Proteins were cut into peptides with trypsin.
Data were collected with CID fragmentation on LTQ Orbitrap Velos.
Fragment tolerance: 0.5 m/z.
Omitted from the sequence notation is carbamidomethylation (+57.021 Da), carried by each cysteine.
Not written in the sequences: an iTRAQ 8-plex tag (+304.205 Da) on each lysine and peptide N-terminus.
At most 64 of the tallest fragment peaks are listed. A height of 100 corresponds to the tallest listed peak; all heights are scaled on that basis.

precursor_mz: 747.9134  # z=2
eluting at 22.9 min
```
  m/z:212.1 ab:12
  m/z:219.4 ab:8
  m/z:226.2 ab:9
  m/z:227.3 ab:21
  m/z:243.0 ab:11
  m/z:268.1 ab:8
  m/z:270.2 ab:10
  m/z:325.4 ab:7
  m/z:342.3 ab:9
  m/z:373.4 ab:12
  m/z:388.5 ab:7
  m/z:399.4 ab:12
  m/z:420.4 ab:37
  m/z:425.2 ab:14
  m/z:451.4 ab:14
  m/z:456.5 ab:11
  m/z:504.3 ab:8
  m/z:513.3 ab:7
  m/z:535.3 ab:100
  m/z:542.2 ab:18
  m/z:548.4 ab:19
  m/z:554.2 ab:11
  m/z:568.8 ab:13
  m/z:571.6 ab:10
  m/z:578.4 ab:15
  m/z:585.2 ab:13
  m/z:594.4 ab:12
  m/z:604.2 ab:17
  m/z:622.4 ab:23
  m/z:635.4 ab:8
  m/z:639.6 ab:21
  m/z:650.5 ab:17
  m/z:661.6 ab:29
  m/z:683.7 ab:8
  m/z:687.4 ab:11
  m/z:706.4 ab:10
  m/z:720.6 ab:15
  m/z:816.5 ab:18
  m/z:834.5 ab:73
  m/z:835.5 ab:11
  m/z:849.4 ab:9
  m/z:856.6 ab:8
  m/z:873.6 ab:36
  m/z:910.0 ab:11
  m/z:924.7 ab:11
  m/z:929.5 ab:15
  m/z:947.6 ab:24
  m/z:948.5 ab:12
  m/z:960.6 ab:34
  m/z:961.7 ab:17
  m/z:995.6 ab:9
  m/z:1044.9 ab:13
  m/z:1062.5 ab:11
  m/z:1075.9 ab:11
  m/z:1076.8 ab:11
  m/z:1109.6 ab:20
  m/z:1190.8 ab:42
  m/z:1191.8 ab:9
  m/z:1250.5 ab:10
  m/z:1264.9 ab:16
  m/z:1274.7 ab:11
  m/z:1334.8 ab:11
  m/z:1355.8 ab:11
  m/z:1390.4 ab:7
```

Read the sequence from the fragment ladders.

A precursor at m/z 747.9134 with charge 2+ means a neutral mass of 1493.812 Da.

The y-ion series, read from the C-terminus, with a start of 19.018 (water plus a proton):
y1 451.4: +432.4 = K(+304.21)
y2 548.4: +97.0 = P
y3 661.6: +113.2 = L/I
y5 873.6: +212.0 = perhaps D + P, or L/I + V (order unknown)
y6 960.6: +87.0 = S
y7 1075.9: +115.3 = D
Difference between MH+ and the last y ion: 418.9 = D with the terminal +304.21

The b series is read from the N-terminus and starts from a proton (1.007):
b1 420.4: +419.4 = D with the terminal +304.21
b2 535.3: +114.9 = D
b3 622.4: +87.1 = S
b5 834.5: +212.1 = perhaps D + P, or L/I + V (order unknown)
b6 947.6: +113.1 = L/I
Taking water and the last b ion from MH+ leaves 529.2 = perhaps K(+304.21) + P (order unknown)

Reading, N- to C-terminus: DDS[gap 212.1]LPK (unresolved stretches are given as masses). Leu and Ile weigh the same, so both are written L.

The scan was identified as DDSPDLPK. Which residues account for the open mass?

- PD: calculated 212.080, observed 212.1
The whole peptide comes to 1493.819 Da, against 1493.812 measured.

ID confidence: almost certain
Peak labels: 420.4 (b1), 451.4 (y1), 535.3 (b2), 548.4 (y2), 594.4 (a3), 622.4 (b3), 661.6 (y3), 816.5 (b5-H2O), 834.5 (b5), 835.5 (b5 13C), 856.6 (y5-NH3), 873.6 (y5), 929.5 (b6-H2O), 947.6 (b6), 948.5 (b6 13C), 960.6 (y6), 961.7 (y6 13C), 1075.9 (y7)